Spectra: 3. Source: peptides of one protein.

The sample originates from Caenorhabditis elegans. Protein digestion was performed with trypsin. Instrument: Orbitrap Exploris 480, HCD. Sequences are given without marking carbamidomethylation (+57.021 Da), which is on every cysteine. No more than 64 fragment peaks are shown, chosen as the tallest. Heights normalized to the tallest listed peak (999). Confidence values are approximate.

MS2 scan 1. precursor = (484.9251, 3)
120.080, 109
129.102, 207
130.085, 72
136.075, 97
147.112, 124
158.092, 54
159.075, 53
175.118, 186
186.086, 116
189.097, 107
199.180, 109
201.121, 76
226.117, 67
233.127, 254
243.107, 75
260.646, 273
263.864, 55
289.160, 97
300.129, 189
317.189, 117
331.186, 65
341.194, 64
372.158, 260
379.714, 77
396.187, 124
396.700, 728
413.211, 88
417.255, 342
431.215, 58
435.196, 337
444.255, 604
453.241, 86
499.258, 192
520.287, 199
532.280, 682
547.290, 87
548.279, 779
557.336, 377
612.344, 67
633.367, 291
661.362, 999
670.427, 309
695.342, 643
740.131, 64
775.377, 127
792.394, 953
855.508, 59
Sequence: YRDILPYDKNR
Probability correct: 0.99
Assigned peaks:
mz,ion
136.075,Imm-Y
158.092,y1-17
175.118,y1
289.160,y2
331.186,b5^2+
379.714,b6^2+
396.700,y6^2+
417.255,y3
435.196,b3
453.241,y7^2+
520.287,a4
532.280,y4
548.279,b4
633.367,a5
661.362,b5
695.342,y5
792.394,y6

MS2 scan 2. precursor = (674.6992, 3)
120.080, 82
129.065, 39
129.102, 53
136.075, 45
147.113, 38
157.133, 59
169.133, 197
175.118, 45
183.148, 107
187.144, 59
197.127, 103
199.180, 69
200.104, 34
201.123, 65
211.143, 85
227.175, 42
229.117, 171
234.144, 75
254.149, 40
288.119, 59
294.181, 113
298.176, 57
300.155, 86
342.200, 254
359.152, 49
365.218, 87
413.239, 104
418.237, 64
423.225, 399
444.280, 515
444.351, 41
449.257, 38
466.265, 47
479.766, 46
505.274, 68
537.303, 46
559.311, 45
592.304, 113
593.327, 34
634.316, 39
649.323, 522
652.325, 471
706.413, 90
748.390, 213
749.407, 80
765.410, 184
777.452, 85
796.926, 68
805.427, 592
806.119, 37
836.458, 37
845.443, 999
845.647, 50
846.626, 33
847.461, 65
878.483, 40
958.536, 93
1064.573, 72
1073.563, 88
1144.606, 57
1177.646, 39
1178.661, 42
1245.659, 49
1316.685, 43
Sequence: LDLAPPVATADLPVGSSGSVR
Probability correct: 0.99
Assigned peaks:
mz,ion
169.133,int. PV-28
175.118,y1
183.148,int. LP-28
197.127,int. PV
201.123,a2
211.143,int. LP
229.117,b2
254.149,int. PVG
288.119,int. TAD
294.181,int. PPV
300.155,int. DLA
342.200,b3
365.218,int. APPV
413.239,b4
418.237,y4
423.225,y9^2+
466.265,int. PPVAT
479.766,y10^2+
505.274,y5
537.303,int. PPVATA
592.304,y6
649.323,y7
706.413,b7
748.390,y8
777.452,b8
796.926,y17-17^2+
805.427,y17^2+
845.443,y9
878.483,b9
958.536,y10
1064.573,b11
1073.563,y11
1144.606,y12
1177.646,b12
1245.659,y13
1316.685,y14

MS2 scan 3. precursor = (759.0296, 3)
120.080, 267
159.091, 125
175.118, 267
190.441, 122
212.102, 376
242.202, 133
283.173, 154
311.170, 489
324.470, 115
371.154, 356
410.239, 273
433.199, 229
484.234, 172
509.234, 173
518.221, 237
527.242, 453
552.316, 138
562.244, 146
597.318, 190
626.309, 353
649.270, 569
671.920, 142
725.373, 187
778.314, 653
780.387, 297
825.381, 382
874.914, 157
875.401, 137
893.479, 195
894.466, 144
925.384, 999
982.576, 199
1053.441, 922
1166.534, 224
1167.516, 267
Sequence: DTPNVVPTGDLIQFESEEER
Probability correct: 0.99
Assigned peaks:
mz,ion
120.080,Imm-F
175.118,y1
212.102,int. PN
311.170,int. PNV
371.154,int. PTGD
410.239,int. PNVV
433.199,y3
484.234,int. PTGDL
509.234,b5-18
518.221,y8-18^2+
527.242,b5
562.244,y4
597.318,int. PTGDLI
626.309,b6
649.270,y5
778.314,y6
825.381,y14^2+
874.914,y15^2+
925.384,y7
1053.441,y8
1166.534,y9

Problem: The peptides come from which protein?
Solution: Protein-tyrosine-phosphatase (ptpn-22, Q95Y26).

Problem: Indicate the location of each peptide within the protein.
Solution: DTPNVVPTGDLIQFESEEER (39-58), YRDILPYDKNR (132-142), LDLAPPVATADLPVGSSGSVR (380-400).

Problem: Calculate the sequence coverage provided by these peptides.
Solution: Coverage = 52/469 residues = 11%.